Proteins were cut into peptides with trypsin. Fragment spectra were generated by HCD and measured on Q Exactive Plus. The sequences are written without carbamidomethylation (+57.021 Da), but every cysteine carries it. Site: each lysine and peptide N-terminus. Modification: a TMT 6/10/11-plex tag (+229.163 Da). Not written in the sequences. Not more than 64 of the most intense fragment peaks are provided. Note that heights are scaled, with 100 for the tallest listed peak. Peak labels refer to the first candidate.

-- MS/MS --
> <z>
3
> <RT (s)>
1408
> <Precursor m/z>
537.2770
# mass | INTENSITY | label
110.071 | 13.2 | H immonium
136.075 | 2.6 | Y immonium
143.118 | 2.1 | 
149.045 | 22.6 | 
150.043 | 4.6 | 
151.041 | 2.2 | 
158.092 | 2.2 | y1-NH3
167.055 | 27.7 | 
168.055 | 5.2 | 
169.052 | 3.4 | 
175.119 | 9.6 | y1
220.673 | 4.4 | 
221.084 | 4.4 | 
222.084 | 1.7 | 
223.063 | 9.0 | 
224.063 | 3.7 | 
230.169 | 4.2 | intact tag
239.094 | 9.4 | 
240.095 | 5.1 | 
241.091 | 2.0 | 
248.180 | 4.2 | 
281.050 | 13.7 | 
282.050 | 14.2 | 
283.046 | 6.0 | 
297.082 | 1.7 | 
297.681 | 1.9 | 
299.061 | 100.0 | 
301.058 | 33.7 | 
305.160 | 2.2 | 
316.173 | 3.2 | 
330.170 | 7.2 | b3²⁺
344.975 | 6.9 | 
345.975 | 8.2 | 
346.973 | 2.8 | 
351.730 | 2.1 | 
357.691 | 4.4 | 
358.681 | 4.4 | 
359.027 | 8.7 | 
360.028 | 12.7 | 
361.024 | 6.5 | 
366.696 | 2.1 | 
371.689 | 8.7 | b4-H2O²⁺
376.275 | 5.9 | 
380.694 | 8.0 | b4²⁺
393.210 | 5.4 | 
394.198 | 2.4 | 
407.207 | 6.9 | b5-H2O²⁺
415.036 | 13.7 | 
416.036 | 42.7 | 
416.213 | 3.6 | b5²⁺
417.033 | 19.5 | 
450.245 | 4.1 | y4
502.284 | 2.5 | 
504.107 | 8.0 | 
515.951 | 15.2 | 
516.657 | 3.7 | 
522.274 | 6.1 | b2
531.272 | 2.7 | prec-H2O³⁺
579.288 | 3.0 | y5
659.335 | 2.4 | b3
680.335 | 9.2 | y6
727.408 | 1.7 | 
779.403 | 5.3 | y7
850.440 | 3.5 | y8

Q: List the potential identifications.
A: YEHTAVTEAFGR [firm]